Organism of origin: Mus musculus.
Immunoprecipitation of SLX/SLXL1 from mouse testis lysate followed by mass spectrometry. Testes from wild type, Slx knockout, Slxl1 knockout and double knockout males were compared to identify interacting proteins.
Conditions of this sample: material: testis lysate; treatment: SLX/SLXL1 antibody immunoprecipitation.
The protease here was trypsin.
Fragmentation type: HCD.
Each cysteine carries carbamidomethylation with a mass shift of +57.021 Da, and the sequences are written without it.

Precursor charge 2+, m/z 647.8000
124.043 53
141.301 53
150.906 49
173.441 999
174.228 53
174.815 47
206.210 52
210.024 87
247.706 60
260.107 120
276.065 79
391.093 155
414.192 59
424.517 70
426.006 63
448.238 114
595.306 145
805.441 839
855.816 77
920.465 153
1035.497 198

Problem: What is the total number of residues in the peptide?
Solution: 10 residues.

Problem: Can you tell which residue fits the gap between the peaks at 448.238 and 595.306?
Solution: Taking the difference yields 147.068, in agreement with phenylalanine (F), residue mass 147.068.

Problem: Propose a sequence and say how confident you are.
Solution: VCDDPLFCLR, confident

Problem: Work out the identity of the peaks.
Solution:
y3+	448.238
y4+	595.306
y6+	805.441
y7+	920.465
y8+	1035.497
b2+	260.107
internal-CD	276.065
internal-CDD	391.093

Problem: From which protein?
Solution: Dynein axonemal intermediate chain 2 (Dnai2, A2AC93), residues 450 to 459.

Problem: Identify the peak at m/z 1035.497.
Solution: At m/z 1035.497: y8+, corresponding to the last 8 residues (DDPLFCLR), charge 1+.

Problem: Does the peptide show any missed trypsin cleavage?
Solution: Count: 0.